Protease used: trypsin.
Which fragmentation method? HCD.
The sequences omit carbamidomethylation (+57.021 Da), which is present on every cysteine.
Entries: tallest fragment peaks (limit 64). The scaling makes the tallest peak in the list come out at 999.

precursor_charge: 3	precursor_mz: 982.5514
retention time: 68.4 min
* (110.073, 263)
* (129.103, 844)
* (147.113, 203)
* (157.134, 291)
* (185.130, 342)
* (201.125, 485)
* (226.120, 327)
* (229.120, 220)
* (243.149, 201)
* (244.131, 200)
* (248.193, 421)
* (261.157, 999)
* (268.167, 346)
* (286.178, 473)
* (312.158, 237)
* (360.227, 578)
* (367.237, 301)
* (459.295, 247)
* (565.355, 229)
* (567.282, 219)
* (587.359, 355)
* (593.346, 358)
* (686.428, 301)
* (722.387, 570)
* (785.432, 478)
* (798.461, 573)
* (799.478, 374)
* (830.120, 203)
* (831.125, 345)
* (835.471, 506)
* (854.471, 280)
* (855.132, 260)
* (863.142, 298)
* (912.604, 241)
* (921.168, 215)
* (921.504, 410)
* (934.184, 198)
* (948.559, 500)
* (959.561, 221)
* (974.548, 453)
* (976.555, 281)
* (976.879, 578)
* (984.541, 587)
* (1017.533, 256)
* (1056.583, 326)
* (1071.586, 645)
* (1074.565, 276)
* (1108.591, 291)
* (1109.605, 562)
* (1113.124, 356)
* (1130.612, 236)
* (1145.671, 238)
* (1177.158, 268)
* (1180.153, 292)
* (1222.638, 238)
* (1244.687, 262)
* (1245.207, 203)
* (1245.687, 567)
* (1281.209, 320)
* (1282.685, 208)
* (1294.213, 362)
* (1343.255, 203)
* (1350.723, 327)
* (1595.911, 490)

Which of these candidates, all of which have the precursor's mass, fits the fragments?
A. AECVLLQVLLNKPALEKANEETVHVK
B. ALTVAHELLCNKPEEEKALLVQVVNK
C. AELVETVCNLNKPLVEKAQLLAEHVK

Option B, ALTVAHELLCNKPEEEKALLVQVVNK. Totals of matched b and y ions: 2 for A, 25 for B and 2 for C.

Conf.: high, 99%
Explained peaks:
* 110.07 = imm. H
* 129.10 = y1-H2O
* 147.11 = y1
* 157.13 = a2
* 185.13 = b2
* 201.13 = internal TV
* 243.15 = y2-H2O
* 244.13 = y2-NH3
* 261.16 = y2
* 268.17 = b3-H2O
* 286.18 = b3
* 360.23 = y3
* 367.24 = b4-H2O
* 459.30 = y4
* 587.36 = y5
* 593.35 = b6
* 686.43 = y6
* 722.39 = b7
* 798.46 = y14++
* 835.47 = b8
* 912.60 = y8
* 948.56 = b9
* 976.56 = precursor-H2O+++
* 976.88 = precursor-NH3+++
* 1017.53 = b18++
* 1108.59 = b10
* 1130.61 = b20++
* 1177.16 = y20++
* 1180.15 = b21++
* 1222.64 = b11
* 1245.69 = y21++
* 1281.21 = y22++
* 1343.26 = b24++
* 1350.72 = b12
* 1595.91 = y14